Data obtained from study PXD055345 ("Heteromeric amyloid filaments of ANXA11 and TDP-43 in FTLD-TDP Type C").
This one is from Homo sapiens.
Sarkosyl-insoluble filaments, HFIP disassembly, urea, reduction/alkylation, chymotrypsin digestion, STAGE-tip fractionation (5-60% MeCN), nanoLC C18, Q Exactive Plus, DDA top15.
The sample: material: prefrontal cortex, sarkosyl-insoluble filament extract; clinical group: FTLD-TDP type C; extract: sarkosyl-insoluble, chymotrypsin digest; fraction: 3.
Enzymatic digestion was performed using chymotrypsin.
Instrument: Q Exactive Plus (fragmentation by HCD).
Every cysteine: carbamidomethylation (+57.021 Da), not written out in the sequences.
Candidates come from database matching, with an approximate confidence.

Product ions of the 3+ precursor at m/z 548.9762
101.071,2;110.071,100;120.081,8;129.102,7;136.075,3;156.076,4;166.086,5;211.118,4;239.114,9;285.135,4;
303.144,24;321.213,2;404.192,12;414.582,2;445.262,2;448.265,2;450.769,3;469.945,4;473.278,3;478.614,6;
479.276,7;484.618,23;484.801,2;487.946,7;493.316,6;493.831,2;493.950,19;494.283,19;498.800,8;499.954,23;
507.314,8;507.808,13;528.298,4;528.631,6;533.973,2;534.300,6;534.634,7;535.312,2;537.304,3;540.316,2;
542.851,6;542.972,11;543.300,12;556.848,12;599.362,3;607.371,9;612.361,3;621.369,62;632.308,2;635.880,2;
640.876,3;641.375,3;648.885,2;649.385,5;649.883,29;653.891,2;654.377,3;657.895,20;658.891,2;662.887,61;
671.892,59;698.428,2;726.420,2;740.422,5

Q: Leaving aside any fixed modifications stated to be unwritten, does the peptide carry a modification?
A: None to report.

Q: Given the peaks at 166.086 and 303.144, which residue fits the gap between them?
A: Gap 137.058: histidine (H), residue mass 137.059.

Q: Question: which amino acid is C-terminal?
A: F (phenylalanine).

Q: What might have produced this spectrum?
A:
1) RTRVKTTGIVETHF (99%)

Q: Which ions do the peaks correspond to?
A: 110.07 = Imm-H | 120.08 = Imm-F | 166.09 = y1 | 211.12 = int TH-CO | 239.11 = int TH | 285.14 = y2-H2O | 303.14 = y2 | 321.21 = b5++ | 404.19 = y3 | 450.77 = b8++ | 498.80 = b9-NH3++ | 507.31 = b9++ | 542.97 = p-H2O+++ | 543.30 = p-NH3+++ | 556.85 = b10++ | 612.36 = b11-H2O++ | 621.37 = b11++ | 632.31 = y5 | 662.89 = b12-H2O++ | 671.89 = b12++ | 740.42 = b13++

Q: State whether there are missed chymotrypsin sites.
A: None present.

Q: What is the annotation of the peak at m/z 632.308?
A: m/z 632.308 represents y5, namely the last 5 residues (VETHF), charge 1+.